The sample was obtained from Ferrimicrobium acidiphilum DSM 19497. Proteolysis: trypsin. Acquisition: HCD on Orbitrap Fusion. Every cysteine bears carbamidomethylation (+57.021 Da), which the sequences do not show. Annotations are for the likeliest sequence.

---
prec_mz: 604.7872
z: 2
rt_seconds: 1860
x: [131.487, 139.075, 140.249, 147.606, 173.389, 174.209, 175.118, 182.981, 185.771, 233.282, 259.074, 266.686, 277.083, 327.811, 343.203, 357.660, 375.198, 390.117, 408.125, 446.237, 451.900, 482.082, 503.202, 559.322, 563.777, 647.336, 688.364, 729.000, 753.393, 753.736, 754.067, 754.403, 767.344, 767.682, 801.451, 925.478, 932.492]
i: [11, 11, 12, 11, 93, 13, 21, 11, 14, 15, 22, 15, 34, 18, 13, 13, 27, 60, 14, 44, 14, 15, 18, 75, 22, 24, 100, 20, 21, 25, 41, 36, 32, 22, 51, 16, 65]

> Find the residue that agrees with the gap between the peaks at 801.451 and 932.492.
Subtraction gives 131.041, which matches the residue mass of methionine (M) (131.040).

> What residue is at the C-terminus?
Arginine, i.e. R.

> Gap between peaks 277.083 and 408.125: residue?
Gap: 131.042 | Match: methionine (M) | Residue mass: 131.040

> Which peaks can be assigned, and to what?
{"y1": 175.118, "b2-18": 259.074, "b2": 277.083, "y3": 375.198, "b3-18": 390.117, "b3": 408.125, "y4": 446.237, "b4-18": 503.202, "y5": 559.322, "y6": 688.364, "y7": 801.451, "y8": 932.492}

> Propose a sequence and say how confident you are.
1) EM(ox)MLELAAER, secure

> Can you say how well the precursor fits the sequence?
The calculated m/z is 604.7861, so the error is +1.8 ppm.

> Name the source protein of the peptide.
L-cysteine:1D-myo-inositol 2-amino-2-deoxy-alpha-D-glucopyranoside ligase (mshC, A0A0D8FY50), residues 157 to 166.

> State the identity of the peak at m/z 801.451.
The peak at m/z 801.451 belongs to y7, i.e. the last 7 residues (LELAAER), charge 1+.